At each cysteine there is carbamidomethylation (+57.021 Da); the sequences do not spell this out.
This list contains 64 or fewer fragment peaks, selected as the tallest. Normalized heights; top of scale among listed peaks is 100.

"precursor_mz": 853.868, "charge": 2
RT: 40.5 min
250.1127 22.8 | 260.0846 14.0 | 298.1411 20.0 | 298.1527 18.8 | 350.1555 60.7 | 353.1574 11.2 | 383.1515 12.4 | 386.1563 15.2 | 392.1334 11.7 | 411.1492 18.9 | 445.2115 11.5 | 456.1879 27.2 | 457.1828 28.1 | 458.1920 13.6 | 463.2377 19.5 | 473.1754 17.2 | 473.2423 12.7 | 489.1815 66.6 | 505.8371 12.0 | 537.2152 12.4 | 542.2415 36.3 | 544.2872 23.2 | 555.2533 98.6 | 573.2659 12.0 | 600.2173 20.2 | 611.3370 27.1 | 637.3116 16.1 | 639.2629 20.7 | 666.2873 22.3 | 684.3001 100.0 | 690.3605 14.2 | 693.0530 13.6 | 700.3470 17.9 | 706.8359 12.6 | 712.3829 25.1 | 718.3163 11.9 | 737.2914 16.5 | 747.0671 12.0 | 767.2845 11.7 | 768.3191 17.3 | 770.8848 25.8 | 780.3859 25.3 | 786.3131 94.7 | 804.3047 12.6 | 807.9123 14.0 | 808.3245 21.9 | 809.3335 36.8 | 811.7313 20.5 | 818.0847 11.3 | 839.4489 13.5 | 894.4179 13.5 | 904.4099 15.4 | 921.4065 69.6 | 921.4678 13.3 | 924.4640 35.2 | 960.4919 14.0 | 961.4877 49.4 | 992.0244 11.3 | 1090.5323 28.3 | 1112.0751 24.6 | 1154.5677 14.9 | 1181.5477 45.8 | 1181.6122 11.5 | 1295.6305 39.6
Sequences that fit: {"SGDVCAFAIPAEPEDE": "75%"}
Fragment assignments:
250.1127 22.8 (unknown) | 260.0846 14.0 (b3) | 298.1411 20.0 (internal PAE) | 298.1527 18.8 (unknown) | 350.1555 60.7 (unknown) | 353.1574 11.2 (unknown) | 383.1515 12.4 (unknown) | 386.1563 15.2 (unknown) | 392.1334 11.7 (y3) | 411.1492 18.9 (unknown) | 445.2115 11.5 (unknown) | 456.1879 27.2 (unknown) | 457.1828 28.1 (unknown) | 458.1920 13.6 (unknown) | 463.2377 19.5 (unknown) | 473.1754 17.2 (unknown) | 473.2423 12.7 (unknown) | 489.1815 66.6 (y4) | 505.8371 12.0 (unknown) | 537.2152 12.4 (unknown) | 542.2415 36.3 (unknown) | 544.2872 23.2 (unknown) | 555.2533 98.6 (unknown) | 573.2659 12.0 (unknown) | 600.2173 20.2 (y5-H2O) | 611.3370 27.1 (unknown) | 637.3116 16.1 (unknown) | 639.2629 20.7 (internal PAEPED) | 666.2873 22.3 (unknown) | 684.3001 100.0 (unknown) | 690.3605 14.2 (unknown) | 693.0530 13.6 (unknown) | 700.3470 17.9 (unknown) | 706.8359 12.6 (unknown) | 712.3829 25.1 (unknown) | 718.3163 11.9 (unknown) | 737.2914 16.5 (b7) | 747.0671 12.0 (unknown) | 767.2845 11.7 (unknown) | 768.3191 17.3 (y7-H2O) | 770.8848 25.8 (unknown) | 780.3859 25.3 (unknown) | 786.3131 94.7 (y7) | 804.3047 12.6 (unknown) | 807.9123 14.0 (unknown) | 808.3245 21.9 (b8) | 809.3335 36.8 (unknown) | 811.7313 20.5 (unknown) | 818.0847 11.3 (unknown) | 839.4489 13.5 (unknown) | 894.4179 13.5 (unknown) | 904.4099 15.4 (unknown) | 921.4065 69.6 (b9) | 921.4678 13.3 (unknown) | 924.4640 35.2 (unknown) | 960.4919 14.0 (unknown) | 961.4877 49.4 (unknown) | 992.0244 11.3 (unknown) | 1090.5323 28.3 (unknown) | 1112.0751 24.6 (unknown) | 1154.5677 14.9 (unknown) | 1181.5477 45.8 (unknown) | 1181.6122 11.5 (unknown) | 1295.6305 39.6 (unknown)

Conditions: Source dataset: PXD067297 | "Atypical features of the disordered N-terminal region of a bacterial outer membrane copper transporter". Source species: Caulobacter vibrioides NA1000. Conditions of this sample: strain: NA1000; medium: PYE. Proteolytic enzyme: trypsin. Analysis was carried out on timsTOF Pro.